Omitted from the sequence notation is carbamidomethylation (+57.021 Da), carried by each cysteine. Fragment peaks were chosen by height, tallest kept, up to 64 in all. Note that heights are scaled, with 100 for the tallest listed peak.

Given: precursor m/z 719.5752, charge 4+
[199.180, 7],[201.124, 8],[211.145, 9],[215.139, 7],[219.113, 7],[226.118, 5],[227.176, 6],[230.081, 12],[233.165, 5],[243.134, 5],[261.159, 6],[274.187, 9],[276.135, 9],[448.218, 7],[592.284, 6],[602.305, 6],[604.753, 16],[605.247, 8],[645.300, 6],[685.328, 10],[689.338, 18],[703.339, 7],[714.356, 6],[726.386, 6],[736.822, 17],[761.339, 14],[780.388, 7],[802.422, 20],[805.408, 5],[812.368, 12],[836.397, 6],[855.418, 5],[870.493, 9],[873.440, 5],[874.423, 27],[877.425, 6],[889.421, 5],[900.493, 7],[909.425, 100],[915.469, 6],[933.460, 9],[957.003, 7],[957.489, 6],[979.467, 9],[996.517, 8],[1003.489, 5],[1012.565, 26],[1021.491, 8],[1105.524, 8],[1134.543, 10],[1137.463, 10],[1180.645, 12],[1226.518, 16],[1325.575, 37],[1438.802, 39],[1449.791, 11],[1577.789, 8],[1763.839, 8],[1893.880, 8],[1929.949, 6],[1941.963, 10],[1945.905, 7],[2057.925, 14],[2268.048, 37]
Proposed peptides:
  HSHEGDYLESAVFIYSMPGYSCGIR | very likely, 90%
Chemical formula: C127H183N33O40S2
Monoisotopic mass: 2874.2742 Da
Mass error: -0.9 ppm
Share of listed intensity explained: 28%
Cleavages seen: 6 of 24
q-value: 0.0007
Protein: Twinfilin-1a isoform X1 (twf1a, A0AC58IUJ5)
Location: 243-267
Taxon: Danio rerio
Observed mass: 2874.272 Da
Order not shown by the fragments: H1-A11, I14-M17, G19-Y20, S21-R25
What each peak is: y5 (592.28); y7 (812.37); y8 (909.43); b11 (1226.52); b12 (1325.58); b13++ (736.82); b10-H2O (1137.46); b11-H2O++ (604.75)

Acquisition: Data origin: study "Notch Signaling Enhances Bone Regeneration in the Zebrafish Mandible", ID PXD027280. In terms of species, the sample is from Danio rerio. The sample: material: regenerating mandible tissue. The digestion used trypsin. Mass spectrometer: Q Exactive HF. Fragments with a clear isotope pattern were recalculated as singly charged ions.